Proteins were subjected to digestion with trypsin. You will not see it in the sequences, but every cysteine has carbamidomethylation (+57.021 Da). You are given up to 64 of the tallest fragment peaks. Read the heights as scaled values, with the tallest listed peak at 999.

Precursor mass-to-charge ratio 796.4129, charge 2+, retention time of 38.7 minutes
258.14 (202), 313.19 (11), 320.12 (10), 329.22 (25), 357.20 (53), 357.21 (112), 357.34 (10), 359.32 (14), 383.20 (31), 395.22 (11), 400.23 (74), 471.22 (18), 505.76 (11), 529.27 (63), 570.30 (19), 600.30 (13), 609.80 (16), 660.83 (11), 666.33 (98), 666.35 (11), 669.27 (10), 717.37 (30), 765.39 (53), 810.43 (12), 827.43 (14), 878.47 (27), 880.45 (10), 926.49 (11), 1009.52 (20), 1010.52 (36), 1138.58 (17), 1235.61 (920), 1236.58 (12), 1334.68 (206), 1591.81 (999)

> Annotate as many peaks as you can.
400.23 y4; 529.27 y5; 666.33 y6; 765.39 y7; 383.20 y7²⁺; 878.47 y8; 1009.52 y9; 1235.61 y11; 1334.68 y12; 717.37 y13²⁺; 258.14 b3; 357.21 b4; 827.43 b8; 926.49 b9; 329.22 a4; 1591.81 prec; 471.22 internal PEML

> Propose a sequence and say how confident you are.
- SAVVPEMLVHEGPAR 99%

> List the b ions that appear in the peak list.
b3, b4, b8 and b9.

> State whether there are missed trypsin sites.
None were missed.

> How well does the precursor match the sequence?
The m/z calculates to 796.4167, so the error is -4.7 ppm.